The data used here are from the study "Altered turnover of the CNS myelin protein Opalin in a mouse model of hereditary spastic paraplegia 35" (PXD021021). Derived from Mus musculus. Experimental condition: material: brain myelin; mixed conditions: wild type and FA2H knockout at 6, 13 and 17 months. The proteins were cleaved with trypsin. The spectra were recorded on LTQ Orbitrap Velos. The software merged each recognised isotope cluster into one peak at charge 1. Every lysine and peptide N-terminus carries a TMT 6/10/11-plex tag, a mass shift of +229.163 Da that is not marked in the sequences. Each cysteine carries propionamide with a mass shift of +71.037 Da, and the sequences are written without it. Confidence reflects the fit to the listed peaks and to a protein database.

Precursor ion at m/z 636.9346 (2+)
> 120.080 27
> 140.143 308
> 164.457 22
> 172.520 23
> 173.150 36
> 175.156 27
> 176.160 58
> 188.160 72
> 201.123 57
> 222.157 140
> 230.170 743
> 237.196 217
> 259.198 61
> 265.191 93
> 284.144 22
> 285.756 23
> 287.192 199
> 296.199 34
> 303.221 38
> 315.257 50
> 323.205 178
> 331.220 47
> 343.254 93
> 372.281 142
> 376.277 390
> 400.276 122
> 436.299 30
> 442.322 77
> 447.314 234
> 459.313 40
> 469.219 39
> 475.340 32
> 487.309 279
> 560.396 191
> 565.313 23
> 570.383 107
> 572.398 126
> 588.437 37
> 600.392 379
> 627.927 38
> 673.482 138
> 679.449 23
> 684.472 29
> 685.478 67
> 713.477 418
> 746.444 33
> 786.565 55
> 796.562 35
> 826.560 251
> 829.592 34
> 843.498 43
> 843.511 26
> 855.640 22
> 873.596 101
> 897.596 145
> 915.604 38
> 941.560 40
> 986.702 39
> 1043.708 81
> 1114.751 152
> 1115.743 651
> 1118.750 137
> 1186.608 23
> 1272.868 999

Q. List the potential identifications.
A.
1) GLSLLLAK (99%)

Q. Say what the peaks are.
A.
ion	m/z
y1	376.277
y2	447.314
y3	560.396
y4	673.482
y5	786.565
y6	873.596
b1	287.192
b2	400.276
b3	487.309
b4	600.392
b5	713.477
b6	826.560
b7	897.596
a1	259.198
a2	372.281
a3	459.313
a4	572.398
a5	685.478
precursor-H2O²⁺	627.927
precursor	1272.868
whole tag	230.170

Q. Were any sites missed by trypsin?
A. Zero missed sites.

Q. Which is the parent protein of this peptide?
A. MAP7 domain-containing protein 2 (Map7d2, A2AG50), residues 41 to 48.

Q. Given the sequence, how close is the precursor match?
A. Using the theoretical m/z of 636.9364, one obtains an error of -2.8 ppm.

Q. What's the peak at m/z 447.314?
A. The m/z 447.314 peak is y2, meaning the last 2 residues (AK), charge 1+.